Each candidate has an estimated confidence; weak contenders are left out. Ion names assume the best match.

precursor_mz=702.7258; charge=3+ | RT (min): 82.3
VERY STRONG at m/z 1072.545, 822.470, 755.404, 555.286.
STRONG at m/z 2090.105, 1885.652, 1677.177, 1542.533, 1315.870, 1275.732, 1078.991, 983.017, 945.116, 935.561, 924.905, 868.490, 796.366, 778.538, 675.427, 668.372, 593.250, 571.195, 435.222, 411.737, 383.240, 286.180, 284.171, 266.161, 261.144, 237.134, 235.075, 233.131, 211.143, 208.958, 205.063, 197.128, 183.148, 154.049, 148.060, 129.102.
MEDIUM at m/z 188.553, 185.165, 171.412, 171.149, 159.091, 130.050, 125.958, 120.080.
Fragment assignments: y2 +HK = 284.17; y3 +V = 383.24; y5 +GD = 555.29; y6 +L = 668.37; y7 +S = 755.40; y8 +L = 868.49; y10 +GM[Oxidation] = 1072.55; b2 +IP = 211.14; b8 = 822.47; b9 +L = 935.56; y1-H2O = 129.10; y2-H2O = 266.16; a2 = 183.15
Possible sequences: {"IPVVENGLLVGM[Oxidation]LSLGDVHK": "99%"}
Elemental formula: C94H160N24O28S; Calculated mass: 2105.1555 Da; Error: +0.1 ppm; Bond coverage: 10 of 19; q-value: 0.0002; Source protein: Signal transduction protein (THSYN_20600, A0A2K8UC73); Residues: 121-140; Residues whose order the peaks leave open: I1-P2, V3-L8, G11-M12, G16-D17, H19-K20

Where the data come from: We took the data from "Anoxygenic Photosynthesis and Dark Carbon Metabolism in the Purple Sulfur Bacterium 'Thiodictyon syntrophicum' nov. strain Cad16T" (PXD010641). The specimen is from Candidatus Thiodictyon syntrophicum str. Cad16. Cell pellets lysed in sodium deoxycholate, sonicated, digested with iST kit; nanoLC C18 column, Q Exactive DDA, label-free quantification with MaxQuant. Conditions of this sample: strain: Cad16T; genome: GCA_002813775.1; material: cells from in situ dialysis bag culture; medium: autotrophic Pfennig's medium II; setting: Lake Cadagno chemocline, in situ. The protein sample was treated with trypsin for digestion. How were the spectra acquired? On Q Exactive, using HCD.